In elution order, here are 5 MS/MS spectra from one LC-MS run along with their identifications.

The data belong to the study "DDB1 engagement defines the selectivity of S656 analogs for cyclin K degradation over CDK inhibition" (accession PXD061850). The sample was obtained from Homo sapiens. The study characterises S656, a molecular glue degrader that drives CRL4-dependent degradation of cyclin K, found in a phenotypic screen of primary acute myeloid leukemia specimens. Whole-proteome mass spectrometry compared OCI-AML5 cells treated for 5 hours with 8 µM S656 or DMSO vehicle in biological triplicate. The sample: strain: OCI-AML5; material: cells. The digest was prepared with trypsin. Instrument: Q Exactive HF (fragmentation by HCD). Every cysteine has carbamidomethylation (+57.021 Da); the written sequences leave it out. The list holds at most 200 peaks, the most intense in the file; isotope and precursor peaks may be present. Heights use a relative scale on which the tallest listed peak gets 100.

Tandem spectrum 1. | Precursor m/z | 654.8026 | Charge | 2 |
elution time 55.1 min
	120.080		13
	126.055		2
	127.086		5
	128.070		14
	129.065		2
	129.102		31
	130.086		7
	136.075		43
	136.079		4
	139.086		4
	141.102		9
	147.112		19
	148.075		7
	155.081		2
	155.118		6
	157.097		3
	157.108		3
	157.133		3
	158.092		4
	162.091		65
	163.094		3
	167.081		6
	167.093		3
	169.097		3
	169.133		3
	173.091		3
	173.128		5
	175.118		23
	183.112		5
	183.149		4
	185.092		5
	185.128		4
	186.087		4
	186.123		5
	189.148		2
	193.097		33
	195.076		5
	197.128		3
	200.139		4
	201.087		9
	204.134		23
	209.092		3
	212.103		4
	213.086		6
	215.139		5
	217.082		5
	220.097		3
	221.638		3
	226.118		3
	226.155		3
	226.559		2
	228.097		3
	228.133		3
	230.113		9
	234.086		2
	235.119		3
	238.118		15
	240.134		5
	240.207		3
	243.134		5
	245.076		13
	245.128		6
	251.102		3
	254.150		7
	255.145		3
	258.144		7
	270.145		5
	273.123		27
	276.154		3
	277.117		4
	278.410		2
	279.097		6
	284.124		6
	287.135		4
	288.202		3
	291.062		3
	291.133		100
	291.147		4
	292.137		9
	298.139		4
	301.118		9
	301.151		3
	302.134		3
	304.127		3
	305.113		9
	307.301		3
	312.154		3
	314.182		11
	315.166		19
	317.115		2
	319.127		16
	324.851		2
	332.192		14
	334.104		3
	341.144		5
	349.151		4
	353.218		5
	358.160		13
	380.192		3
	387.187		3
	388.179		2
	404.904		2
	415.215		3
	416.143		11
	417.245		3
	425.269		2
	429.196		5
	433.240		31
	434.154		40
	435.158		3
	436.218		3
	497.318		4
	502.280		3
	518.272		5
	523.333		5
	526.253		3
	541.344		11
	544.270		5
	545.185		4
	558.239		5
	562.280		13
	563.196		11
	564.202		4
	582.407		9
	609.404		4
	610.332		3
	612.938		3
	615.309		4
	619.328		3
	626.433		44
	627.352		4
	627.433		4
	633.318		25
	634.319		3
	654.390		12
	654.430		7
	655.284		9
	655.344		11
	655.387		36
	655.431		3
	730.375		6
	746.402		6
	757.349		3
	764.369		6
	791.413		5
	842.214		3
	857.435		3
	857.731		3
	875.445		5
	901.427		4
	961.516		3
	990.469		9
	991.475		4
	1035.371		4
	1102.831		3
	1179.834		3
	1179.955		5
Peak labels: y1+ (147.112), y2+ (204.134), y3+ (332.192), y4+ (433.240), y5+ (562.280), y6+ (633.318), y7+ (746.402), y8+ (875.445), y9+ (990.469), b2+ (319.127), b3+ (434.154), b4+ (563.196), y1-H2O+ (129.102), y1-NH3+ (130.086), y2-H2O+ (186.123), y3-H2O+ (314.182), y3-NH3+ (315.166), y5-H2O+ (544.270), y6-H2O+ (615.309), y8-H2O+ (857.435), b2-H2O+ (301.118), b3-H2O+ (416.143), b4-H2O+ (545.185), a1+ (128.070), a2+ (291.133), int(LA-CO) (157.133), int(QG-CO) (158.092), int(AE-CO) (173.091), int(LA) (185.128), int(QG) (186.087), int(AE) (201.087), int(TQ-H2O) (212.103), int(EL-CO) (215.139), int(DE-CO) (217.082), int(TQ) (230.113), int(EL) (243.134), int(DE) (245.076), int(YD-CO) (251.102), int(YD) (279.097), int(AET-H2O) (284.124), int(TQG) (287.135), int(AET) (302.134), int(DEL) (358.160), int(LAET) (415.215), int(DELA) (429.196), imm(Y) (136.075), a2+ isotope (292.137), b3+ isotope (435.158), b4+ isotope (564.202), y6+ isotope (634.319), y9+ isotope (991.475)
First choice: (+26)-EYDELAETQGK
Posterior probability: 90%
Protein's organism: Homo sapiens

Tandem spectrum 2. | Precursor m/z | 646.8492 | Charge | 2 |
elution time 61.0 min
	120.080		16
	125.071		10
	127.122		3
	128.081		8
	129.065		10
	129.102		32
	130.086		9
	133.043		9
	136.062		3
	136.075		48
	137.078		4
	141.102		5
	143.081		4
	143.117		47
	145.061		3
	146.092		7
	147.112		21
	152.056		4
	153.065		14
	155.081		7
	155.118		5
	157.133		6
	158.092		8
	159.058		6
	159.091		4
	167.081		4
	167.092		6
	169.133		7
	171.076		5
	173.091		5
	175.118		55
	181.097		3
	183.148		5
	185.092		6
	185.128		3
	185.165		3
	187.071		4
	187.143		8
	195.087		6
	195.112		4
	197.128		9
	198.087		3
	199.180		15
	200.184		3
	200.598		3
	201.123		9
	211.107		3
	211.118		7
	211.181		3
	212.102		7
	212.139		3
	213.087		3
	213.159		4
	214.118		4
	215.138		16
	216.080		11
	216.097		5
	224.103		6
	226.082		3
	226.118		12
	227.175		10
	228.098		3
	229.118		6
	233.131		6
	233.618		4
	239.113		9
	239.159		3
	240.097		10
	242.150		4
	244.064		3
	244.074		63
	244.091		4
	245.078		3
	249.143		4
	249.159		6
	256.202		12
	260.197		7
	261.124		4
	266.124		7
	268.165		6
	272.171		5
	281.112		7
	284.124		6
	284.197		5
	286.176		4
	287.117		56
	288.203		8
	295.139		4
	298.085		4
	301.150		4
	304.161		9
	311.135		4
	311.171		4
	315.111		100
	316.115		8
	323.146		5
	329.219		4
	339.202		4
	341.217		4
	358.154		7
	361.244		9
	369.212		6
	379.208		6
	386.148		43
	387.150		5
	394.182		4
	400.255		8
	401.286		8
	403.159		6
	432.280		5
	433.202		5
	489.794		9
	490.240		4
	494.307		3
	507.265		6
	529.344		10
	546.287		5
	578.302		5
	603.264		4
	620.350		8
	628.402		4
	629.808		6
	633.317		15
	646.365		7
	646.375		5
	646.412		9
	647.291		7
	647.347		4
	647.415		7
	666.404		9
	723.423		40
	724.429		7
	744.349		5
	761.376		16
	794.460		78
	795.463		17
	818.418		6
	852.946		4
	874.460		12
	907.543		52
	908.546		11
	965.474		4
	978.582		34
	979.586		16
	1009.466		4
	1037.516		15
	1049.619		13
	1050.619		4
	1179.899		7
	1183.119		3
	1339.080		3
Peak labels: y1+ (175.118), y2+ (288.203), y3+ (401.286), y4+ (529.344), y5+ (666.404), y6+ (723.423), y7+ (794.460), y8+ (907.543), y9+ (978.582), y9++ (489.794), y10+ (1049.619), b2+ (244.074), b3+ (315.111), b4+ (386.148), y1-NH3+ (158.092), a1+ (159.058), a2+ (216.080), a3+ (287.117), a4+ (358.154), int(GA) (129.065), int(AA) (143.081), int(AL-CO) (157.133), int(GH-CO) (167.092), int(AL) (185.128), int(GH) (195.087), int(LI-CO) (199.180), int(LI) (227.175), int(QL) (242.150), int(HQ) (266.124), int(GHQ) (323.146), int(HQL) (379.208), int(AGHQ) (394.182), imm(C(cam)) (133.043), int(LI-CO) isotope (200.184), b2+ isotope (245.078), b3+ isotope (316.115), b4+ isotope (387.150), y6+ isotope (724.429), y7+ isotope (795.463), y8+ isotope (908.546), y9+ isotope (979.586), y10+ isotope (1050.619)
First choice: (+26)-CGAALAGHQLIR
Posterior probability: 90%
Protein's organism: Homo sapiens

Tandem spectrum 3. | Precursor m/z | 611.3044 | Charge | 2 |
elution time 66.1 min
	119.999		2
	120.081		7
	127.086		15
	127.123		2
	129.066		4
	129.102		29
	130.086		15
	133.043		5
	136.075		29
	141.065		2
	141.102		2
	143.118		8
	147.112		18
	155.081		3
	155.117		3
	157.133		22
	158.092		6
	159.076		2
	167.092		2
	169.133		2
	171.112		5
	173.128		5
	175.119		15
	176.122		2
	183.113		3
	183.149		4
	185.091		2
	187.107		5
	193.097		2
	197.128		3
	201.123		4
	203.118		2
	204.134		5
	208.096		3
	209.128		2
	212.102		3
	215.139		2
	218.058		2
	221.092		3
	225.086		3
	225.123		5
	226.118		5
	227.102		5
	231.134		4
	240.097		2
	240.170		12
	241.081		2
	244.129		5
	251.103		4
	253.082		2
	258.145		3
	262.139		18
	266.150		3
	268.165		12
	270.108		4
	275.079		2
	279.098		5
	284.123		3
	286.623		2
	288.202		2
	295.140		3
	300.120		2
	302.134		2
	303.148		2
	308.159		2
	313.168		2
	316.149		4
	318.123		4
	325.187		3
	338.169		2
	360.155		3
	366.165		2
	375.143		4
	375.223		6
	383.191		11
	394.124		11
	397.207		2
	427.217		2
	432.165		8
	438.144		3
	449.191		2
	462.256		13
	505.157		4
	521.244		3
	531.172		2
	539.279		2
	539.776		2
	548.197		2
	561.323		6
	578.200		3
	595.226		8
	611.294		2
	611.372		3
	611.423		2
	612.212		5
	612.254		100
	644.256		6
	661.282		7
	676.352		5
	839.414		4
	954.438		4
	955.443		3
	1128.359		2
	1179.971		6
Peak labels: y1+ (147.112), y2+ (262.139), y3+ (375.223), y4+ (462.256), y5+ (561.323), y6+ (676.352), y7+ (839.414), y8+ (954.438), b2+ (268.165), b3+ (383.191), b5+ (661.282), y1-H2O+ (129.102), y1-NH3+ (130.086), y2-H2O+ (244.129), b3-NH3+ (366.165), b5-NH3+ (644.256), a2+ (240.170), int(DVS-H2O) (284.123), int(DVS) (302.134), int(SLD) (316.149), int(DYD) (394.124), imm(Y) (136.075), y8+ isotope (955.443)
First choice: (+26)-IQDYDVSLDK
Posterior probability: 90%
Protein's organism: Homo sapiens

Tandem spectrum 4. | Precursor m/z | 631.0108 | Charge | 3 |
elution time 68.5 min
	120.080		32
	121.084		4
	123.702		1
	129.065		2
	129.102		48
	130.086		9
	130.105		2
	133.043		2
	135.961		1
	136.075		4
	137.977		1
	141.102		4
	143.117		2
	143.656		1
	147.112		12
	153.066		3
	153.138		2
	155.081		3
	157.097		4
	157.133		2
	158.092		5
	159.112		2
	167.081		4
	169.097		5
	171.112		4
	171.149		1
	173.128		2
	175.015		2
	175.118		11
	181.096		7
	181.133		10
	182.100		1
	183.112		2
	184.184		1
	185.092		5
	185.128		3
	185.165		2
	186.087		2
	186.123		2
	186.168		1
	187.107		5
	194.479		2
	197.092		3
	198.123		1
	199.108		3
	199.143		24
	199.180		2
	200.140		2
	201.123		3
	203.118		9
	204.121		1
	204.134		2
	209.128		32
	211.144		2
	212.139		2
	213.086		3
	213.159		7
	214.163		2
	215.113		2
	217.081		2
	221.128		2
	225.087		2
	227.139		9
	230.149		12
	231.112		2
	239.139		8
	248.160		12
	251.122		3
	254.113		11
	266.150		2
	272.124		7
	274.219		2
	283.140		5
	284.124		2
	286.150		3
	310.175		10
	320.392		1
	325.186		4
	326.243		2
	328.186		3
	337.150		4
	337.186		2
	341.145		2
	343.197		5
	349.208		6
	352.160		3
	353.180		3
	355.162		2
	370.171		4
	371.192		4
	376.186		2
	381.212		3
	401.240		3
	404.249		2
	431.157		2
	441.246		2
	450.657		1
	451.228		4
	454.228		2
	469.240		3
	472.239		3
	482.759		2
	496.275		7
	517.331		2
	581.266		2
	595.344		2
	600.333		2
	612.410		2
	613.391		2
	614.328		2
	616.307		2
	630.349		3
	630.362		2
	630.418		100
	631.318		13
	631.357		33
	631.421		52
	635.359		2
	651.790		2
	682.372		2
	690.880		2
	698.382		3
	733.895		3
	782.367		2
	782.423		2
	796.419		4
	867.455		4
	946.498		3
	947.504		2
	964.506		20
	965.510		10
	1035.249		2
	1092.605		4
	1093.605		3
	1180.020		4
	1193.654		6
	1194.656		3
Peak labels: y1+ (147.112), y2+ (248.160), y3+ (349.208), y4+ (496.275), y5+ (595.344), y6+ (682.372), y7+ (796.419), y8+ (867.455), y9+ (964.506), y9++ (482.759), y10+ (1092.605), y11+ (1193.654), y14++ (733.895), y15++ (782.423), b2+ (227.139), b3+ (328.186), y1-H2O+ (129.102), y1-NH3+ (130.086), y2-H2O+ (230.149), y9-H2O+ (946.498), b2-H2O+ (209.128), b3-H2O+ (310.175), a2+ (199.143), int(PA-CO) (141.102), int(PS-CO) (157.097), int(AN-CO) (158.092), int(SV-CO) (159.112), int(PS-H2O) (167.081), int(PA) (169.097), int(TP-CO) (171.112), int(VT-CO) (173.128), int(TP-H2O) (181.096), int(VT-H2O) (183.112), int(PS) (185.092), int(AN) (186.087), int(SV) (187.107), int(TP) (199.108), int(VT) (201.123), int(PSS-H2O) (254.113), int(PSS) (272.124), int(PAN) (283.140), int(PANS) (370.171), int(PSSV) (371.192), int(PANSV) (469.240), int(PSSVT) (472.239), int(PSSVTK) (600.333), int(PANSVF) (616.307), imm(F) (120.080), imm(F) isotope (121.084), y1-H2O+ isotope (130.105), int(TP-H2O) isotope (182.100), y9-H2O+ isotope (947.504), y9+ isotope (965.510), y10+ isotope (1093.605), y11+ isotope (1194.656)
First choice: (+26)-LSTPSSVTKPANSVFTTK
Posterior probability: 90%
Protein's organism: Homo sapiens

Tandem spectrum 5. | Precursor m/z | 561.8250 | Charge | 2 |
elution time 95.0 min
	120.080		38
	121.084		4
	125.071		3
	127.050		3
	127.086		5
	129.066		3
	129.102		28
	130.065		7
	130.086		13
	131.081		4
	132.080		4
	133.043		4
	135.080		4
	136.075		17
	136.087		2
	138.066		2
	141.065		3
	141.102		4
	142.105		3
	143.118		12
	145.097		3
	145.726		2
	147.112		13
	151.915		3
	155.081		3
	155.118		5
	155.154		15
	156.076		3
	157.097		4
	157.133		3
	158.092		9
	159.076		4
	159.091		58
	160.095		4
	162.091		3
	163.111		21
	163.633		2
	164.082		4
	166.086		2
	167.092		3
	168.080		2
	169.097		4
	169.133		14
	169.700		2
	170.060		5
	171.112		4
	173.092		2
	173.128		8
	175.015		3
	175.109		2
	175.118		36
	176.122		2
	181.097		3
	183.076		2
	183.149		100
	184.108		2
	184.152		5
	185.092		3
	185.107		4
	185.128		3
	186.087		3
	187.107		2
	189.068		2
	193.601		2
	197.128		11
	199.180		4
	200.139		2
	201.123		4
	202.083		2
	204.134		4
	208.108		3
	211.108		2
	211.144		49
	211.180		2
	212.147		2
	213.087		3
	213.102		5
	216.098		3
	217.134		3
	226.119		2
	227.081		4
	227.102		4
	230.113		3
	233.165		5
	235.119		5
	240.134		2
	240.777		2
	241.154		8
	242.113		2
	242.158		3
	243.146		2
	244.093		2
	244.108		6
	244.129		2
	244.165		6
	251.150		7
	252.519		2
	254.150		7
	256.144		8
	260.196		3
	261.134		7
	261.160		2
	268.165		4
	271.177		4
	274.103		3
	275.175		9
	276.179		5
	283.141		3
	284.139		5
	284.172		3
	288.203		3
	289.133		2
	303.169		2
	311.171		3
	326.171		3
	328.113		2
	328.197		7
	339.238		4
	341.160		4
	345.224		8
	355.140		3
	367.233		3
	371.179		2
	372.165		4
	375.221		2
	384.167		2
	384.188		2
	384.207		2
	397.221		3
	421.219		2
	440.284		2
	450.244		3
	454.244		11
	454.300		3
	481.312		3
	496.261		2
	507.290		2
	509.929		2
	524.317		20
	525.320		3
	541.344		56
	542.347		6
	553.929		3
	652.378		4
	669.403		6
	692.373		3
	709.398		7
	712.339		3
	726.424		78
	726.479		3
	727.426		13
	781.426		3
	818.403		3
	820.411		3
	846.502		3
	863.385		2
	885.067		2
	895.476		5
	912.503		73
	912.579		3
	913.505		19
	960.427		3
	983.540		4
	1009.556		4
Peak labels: y1+ (175.118), y2+ (288.203), y3+ (345.224), y5+ (541.344), y5++ (271.177), y6+ (669.403), y7+ (726.424), y8+ (912.503), y9+ (983.540), b2+ (211.144), b3+ (397.221), b4+ (454.244), y1-NH3+ (158.092), y3-NH3+ (328.197), y5-NH3+ (524.317), y6-NH3+ (652.378), y7-NH3+ (709.398), y8-NH3+ (895.476), a2+ (183.149), int(VG-CO) (129.102), int(GL-CO) (143.118), int(VG) (157.097), int(PV-CO) (169.133), int(GL) (171.112), int(GQ) (186.087), int(PV) (197.128), int(QP) (226.119), int(WG) (244.108), int(PVG) (254.150), int(GQP) (283.141), int(PVGL) (367.233), int(WGQ) (372.165), imm(W) (159.091), imm(W) isotope (160.095), y1+ isotope (176.122), a2+ isotope (184.152), b2+ isotope (212.147), y5-NH3+ isotope (525.320), y5+ isotope (542.347), y7+ isotope (727.426), y8+ isotope (913.505)
First choice: (+26)-LAWGQPVGLR
Posterior probability: 85%
Protein's organism: Homo sapiens